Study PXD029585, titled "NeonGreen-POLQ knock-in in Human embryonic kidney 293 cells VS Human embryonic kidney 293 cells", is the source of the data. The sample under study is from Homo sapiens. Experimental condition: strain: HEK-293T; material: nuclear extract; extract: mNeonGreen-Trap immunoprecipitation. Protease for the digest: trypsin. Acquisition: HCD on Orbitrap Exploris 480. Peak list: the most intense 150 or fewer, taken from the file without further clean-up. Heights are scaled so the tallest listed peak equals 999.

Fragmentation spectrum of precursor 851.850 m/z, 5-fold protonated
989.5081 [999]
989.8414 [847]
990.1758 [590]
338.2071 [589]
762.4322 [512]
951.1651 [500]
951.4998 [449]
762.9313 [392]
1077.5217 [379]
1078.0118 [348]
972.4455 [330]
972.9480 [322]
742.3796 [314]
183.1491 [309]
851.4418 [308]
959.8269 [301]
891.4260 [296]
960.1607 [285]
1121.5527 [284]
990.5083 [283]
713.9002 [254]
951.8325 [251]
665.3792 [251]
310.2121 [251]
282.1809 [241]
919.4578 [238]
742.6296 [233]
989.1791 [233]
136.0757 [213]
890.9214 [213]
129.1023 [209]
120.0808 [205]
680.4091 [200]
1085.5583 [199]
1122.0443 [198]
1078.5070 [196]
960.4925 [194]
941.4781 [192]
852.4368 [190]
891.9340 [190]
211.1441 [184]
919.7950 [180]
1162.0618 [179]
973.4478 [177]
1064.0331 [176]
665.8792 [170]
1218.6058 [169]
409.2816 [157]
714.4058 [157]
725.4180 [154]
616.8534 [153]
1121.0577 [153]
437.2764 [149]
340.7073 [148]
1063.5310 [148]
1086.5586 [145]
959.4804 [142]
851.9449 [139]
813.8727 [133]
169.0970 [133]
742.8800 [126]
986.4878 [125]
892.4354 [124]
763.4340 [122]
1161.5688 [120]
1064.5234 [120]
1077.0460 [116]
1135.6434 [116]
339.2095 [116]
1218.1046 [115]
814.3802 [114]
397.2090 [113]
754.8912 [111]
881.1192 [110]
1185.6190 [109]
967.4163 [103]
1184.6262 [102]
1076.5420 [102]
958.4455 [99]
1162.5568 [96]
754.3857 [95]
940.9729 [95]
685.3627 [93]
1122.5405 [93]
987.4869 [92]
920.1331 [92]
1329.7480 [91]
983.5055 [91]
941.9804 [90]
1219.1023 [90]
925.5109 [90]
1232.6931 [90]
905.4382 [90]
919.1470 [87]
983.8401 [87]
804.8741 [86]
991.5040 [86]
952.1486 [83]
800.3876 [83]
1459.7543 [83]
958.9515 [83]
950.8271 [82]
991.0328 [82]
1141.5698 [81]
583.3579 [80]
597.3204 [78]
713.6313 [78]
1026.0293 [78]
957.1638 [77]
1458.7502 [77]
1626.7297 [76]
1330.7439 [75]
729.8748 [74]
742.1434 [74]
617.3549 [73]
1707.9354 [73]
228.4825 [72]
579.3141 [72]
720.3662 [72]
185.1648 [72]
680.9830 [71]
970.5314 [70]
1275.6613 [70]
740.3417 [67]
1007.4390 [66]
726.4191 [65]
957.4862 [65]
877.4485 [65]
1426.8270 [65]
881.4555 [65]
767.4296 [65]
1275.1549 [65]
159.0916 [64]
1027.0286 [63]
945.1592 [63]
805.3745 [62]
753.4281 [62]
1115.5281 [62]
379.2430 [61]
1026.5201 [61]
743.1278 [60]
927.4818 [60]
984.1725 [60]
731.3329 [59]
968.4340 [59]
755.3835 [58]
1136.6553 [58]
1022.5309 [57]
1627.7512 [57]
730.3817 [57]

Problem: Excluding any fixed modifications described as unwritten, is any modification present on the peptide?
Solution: No, nothing to report.

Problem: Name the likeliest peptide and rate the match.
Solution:
* HRLTHMEPQDFSFPGYPLPALIPSPPPPPLGTSPPLTPR (prob. 99%)

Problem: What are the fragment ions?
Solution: 583.3579: y5+; 680.4091: y6+; 340.7073: y6++; 767.4296: y7+; 925.5109: y9+; 1135.6434: y11+; 1232.6931: y12+; 616.8534: y12++; 1329.7480: y13+; 665.3792: y13++; 713.9002: y14++; 762.4322: y15++; 1707.9354: y17+; 905.4382: b7+; 740.3417: b12++; 1626.7297: b13+; 813.8727: b13++; 890.9214: b15++; 972.4455: b16++; 680.9830: b17+++; 1077.5217: b18++; 1161.5688: b20++; 1218.1046: b21++; 753.4281: y15-H2O++; 731.3329: b12-H2O++; 804.8741: b13-H2O++; 877.4485: a7+; 282.1809: int(LPA); 120.0808: Imm-F; 136.0757: Imm-Y; 617.3549: y12++ 13C; 665.8792: y13++ 13C; 714.4058: y14++ 13C; 762.9313: y15++ 13C; 763.4340: y15++ 13C2; 805.3745: b13-H2O++ 13C; 814.3802: b13++ 13C; 891.4260: b15++ 13C; 891.9340: b15++ 13C2; 892.4354: b15++ 13C3; 972.9480: b16++ 13C; 973.4478: b16++ 13C2; 1136.6553: y11+ 13C; 1162.0618: b20++ 13C; 1162.5568: b20++ 13C2; 1218.6058: b21++ 13C; 1219.1023: b21++ 13C2; 1330.7439: y13+ 13C

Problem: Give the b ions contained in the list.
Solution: b7, b12, b13, b15, b16, b17, b18, b20 and b21.

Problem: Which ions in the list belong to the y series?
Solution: y5, y6, y7, y9, y11, y12, y13, y14, y15 and y17.